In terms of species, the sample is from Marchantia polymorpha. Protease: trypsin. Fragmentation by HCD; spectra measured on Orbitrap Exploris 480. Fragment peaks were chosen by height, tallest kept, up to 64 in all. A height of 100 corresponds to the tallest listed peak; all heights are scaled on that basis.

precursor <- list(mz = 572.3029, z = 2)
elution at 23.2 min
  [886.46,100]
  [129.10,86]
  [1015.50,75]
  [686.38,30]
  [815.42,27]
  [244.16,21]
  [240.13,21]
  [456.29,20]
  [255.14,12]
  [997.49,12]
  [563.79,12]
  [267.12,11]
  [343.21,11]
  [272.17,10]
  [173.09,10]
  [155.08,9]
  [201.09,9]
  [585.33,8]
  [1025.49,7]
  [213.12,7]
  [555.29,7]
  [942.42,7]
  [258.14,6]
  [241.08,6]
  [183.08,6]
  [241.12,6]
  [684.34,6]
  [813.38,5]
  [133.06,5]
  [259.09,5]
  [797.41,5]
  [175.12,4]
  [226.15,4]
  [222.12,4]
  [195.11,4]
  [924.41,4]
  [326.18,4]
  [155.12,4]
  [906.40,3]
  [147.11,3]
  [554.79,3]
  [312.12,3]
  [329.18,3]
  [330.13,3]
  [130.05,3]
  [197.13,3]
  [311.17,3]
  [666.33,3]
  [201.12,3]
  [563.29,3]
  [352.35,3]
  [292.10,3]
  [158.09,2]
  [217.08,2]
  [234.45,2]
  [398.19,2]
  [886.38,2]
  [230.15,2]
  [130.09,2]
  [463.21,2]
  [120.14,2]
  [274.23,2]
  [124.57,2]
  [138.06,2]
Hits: {"KEAETEIAPR": 0.99}
Precursor mass error: -1.7 ppm
Cleavages seen: 9 of 9
Organism: Marchantia polymorpha
Observed mass: 1142.591 Da
Order not fixed by the main ion series: none
Assignments: 158.09 y1-NH3+, 173.09 int. EA-CO, 175.12 y1+, 183.08 int. EA-H2O, 201.09 int. EA, 230.15 a2+, 240.13 b2-H2O+, 241.12 b2-NH3+, 255.14 y2-NH3+, 258.14 b2+, 272.17 y2+, 311.17 b3-H2O+, 312.12 int. EAE-H2O, 326.18 y3-NH3+, 329.18 b3+, 330.13 int. EAE, 343.21 y3+, 456.29 y4+, 563.29 p-H2O++, 563.79 p-NH3++, 585.33 y5+, 686.38 y6+, 797.41 y7-H2O+, 815.42 y7+, 886.46 y8+, 997.49 y9-H2O+, 1015.50 y9+